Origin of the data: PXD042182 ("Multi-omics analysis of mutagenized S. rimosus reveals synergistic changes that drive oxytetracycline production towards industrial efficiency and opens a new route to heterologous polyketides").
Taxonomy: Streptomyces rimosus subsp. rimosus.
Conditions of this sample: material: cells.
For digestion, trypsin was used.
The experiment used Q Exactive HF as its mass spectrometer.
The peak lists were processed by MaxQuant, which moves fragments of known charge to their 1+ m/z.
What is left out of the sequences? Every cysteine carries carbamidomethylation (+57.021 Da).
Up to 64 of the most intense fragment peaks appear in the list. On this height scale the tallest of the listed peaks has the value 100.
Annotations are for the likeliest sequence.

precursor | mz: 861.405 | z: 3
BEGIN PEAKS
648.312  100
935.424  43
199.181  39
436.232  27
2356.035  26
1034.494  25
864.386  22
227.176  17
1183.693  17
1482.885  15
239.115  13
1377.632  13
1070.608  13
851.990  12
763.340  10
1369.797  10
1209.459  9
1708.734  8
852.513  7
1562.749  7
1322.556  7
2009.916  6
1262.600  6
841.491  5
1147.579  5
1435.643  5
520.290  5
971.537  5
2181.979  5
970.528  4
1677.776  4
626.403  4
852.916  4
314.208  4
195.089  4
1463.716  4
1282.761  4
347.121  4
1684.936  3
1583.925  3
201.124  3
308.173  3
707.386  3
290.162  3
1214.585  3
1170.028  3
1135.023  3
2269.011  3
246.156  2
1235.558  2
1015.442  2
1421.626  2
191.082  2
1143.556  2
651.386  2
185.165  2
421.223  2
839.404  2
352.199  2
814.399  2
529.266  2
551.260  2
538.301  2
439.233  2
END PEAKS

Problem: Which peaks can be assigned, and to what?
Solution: 199.181 -> a2+ | 201.124 -> int(LS) | 227.176 -> b2+ | 314.208 -> b3+ | 347.121 -> int(SSGD) | 436.232 -> y4+ | 551.260 -> y5+ | 648.312 -> y6+ | 763.340 -> y7+ | 864.386 -> y8+ | 935.424 -> y9+ | 1034.494 -> y10+ | 1147.579 -> y11+ | 1262.600 -> y12+ | 1377.632 -> y13+ | 1435.643 -> b14+ | 1562.749 -> y15+ | 1677.776 -> y16+ | 2009.916 -> y19+ | 2181.979 -> y21+ | 2269.011 -> y22+ | 2356.035 -> y23+

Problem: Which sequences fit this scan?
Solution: ILSSGDFNADGKDDIVATDPDGGFR
Reliability: near certain, 99%

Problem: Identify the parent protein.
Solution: Trypsin (SRIMR7_00110, A0ABY3YS49), residues 418 to 442.

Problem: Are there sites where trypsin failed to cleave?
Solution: Cleavage was missed after K12, for a total of 1.

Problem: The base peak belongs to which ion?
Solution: Peak m/z 648.312 -> y6+: the last 6 residues (PDGGFR), charge 1+.